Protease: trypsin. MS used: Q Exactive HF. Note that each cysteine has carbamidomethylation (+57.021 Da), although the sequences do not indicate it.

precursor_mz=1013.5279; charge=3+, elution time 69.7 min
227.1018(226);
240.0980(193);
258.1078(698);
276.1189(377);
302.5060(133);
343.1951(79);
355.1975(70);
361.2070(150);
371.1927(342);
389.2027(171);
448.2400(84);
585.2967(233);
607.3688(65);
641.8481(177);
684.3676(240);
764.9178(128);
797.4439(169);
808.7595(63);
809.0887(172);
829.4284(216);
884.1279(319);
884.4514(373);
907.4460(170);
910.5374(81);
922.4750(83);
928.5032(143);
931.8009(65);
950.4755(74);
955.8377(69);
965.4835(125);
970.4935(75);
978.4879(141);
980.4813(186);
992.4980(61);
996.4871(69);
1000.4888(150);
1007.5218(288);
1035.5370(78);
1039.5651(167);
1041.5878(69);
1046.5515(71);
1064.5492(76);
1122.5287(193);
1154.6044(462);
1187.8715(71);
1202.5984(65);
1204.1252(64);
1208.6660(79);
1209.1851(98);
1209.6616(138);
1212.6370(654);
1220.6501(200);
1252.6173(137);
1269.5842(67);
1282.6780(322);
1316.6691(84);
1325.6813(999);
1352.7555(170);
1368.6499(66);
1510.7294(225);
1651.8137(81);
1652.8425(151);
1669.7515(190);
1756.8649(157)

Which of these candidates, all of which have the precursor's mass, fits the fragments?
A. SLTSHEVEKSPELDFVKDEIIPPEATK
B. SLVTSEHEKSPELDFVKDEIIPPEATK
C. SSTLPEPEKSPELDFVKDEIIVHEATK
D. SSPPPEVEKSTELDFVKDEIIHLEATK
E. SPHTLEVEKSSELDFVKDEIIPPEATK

Answer: C
Matches among the b and y ions: 4 for A, 2 for B, 18 for C, 2 for D and 2 for E.

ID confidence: secure, 99%
Peaks accounted for: 227.1018: int. PE, 258.1078: b3-H2O, 276.1189: b3, 343.1951: int. VKD, 355.1975: int. PEK, 361.2070: a4, 371.1927: b4-H2O, 389.2027: b4, 448.2400: y4, 585.2967: y5, 641.8481: y11 2+, 684.3676: y6, 764.9178: y13 2+, 797.4439: y7, 910.5374: y8, 1000.4888: b18 2+, 1007.5218: precursor-H2O 3+, 1035.5370: y18 2+, 1039.5651: y9, 1154.6044: y10, 1204.1252: y21-NH3 2+, 1212.6370: y21 2+, 1282.6780: y11, 1316.6691: y23-H2O 2+, 1325.6813: y23 2+, 1510.7294: b14, 1756.8649: b16